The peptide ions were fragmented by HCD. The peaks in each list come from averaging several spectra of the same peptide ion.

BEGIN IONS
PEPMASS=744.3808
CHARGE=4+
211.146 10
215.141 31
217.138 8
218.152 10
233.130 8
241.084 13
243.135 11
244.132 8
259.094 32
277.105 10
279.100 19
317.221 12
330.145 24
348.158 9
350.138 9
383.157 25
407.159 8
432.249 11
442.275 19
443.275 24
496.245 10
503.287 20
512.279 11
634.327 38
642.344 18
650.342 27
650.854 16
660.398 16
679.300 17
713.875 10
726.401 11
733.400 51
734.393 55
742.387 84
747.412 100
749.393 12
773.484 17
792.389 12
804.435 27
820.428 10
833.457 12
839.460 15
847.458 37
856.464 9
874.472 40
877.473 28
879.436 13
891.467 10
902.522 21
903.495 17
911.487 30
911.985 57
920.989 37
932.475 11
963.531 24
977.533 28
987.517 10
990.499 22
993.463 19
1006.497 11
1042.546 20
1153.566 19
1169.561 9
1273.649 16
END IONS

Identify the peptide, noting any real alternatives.
- LAQEKRPDLM(ox)IDGPLQYDAAVMADVAK (good)

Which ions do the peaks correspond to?
y_2	218.152
y_3	317.221
internal YDA	350.138
internal QYD	407.159
y_4	432.249
y_5	503.287
y_6	634.327
b_12++	713.875
y_7	733.400
b_13++	742.387
y_8	804.435
b_15++	847.458
b_16++	911.487
b_16++ isotope	911.985
y_10	990.499
y_11	1153.566